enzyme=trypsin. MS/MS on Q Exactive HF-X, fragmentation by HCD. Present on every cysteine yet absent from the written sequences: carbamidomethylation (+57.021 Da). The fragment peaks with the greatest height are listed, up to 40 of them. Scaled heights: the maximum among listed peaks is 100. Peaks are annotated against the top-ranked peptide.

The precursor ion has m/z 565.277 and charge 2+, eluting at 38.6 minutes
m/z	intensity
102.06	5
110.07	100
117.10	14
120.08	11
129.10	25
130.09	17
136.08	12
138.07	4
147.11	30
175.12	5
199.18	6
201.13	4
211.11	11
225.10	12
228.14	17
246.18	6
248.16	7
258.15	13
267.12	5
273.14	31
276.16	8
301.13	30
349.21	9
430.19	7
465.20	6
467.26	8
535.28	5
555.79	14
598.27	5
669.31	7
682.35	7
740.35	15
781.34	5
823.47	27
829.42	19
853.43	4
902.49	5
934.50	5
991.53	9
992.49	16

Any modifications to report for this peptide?
No modification to report.

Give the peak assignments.
Imm-H at 110.07; a2 at 273.14; b2 at 301.13; y1 at 147.11; y1-H2O at 129.10; y7 at 829.42; y1-NH3 at 130.09; y8 at 992.49; Imm-Y at 136.08; Imm-F at 120.08; y3 at 349.21; b3-H2O at 430.19; y6 at 682.35; y2 at 248.16; b6 at 781.34; y5 at 535.28

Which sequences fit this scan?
{"HYFFADTTK": "99%"}

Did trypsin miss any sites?
There are none.